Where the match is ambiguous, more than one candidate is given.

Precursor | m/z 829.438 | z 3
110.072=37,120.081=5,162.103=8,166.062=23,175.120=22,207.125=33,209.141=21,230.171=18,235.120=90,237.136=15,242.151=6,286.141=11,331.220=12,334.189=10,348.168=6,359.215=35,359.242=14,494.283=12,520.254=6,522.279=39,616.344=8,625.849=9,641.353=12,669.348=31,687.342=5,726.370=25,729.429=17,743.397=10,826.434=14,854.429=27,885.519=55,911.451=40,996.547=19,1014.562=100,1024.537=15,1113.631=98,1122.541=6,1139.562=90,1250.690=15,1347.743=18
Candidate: [TMT6plex]-EYFGQGLDPHVEGVLQEALR
Estimated confidence: 99%
Elemental formula: C109[13C]4H173N28[15N]O34 | Bond coverage: 16 of 19 | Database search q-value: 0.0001 | Protein: Glutamyl-tRNA(Gln) amidotransferase subunit A (gatA, B8FP46) | Protein positions: 266-285 | Neutral mass: 2485.292 Da
Fragment assignments:
110.072=37 = imm H,120.081=5 = imm F,162.103=8 = unassigned,166.062=23 = unassigned,175.120=22 = y1,207.125=33 = internal PH-28,209.141=21 = internal HV-28,230.171=18 = whole tag,235.120=90 = internal PH,237.136=15 = internal HV,242.151=6 = internal LQ,286.141=11 = internal GLD,331.220=12 = a1,334.189=10 = internal PHV,348.168=6 = unassigned,359.215=35 = b1,359.242=14 = y3,494.283=12 = a2,520.254=6 = internal PHVEG,522.279=39 = b2,616.344=8 = y5,625.849=9 = y11(2+),641.353=12 = a3,669.348=31 = b3,687.342=5 = b10(2+),726.370=25 = b4,729.429=17 = y6,743.397=10 = unassigned,826.434=14 = a5,854.429=27 = b5,885.519=55 = y8,911.451=40 = b6,996.547=19 = y9-18,1014.562=100 = y9,1024.537=15 = b7,1113.631=98 = y10,1122.541=6 = b8-17,1139.562=90 = b8,1250.690=15 = y11,1347.743=18 = y12

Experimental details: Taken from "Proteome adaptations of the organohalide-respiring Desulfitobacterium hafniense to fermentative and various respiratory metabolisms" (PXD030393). The sample was taken from Desulfitobacterium hafniense DCB-2. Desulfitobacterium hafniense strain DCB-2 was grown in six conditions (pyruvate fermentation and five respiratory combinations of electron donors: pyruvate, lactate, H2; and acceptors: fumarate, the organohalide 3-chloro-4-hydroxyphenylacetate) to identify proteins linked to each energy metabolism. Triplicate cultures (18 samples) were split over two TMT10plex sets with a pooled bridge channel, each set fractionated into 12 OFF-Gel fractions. The sample: strain: DCB-2; material: cells; extract: OFF-Gel peptide fraction; fraction: 01. The peptides result from digestion with trypsin. Spectra from Orbitrap Fusion Lumos, fragmentation method HCD.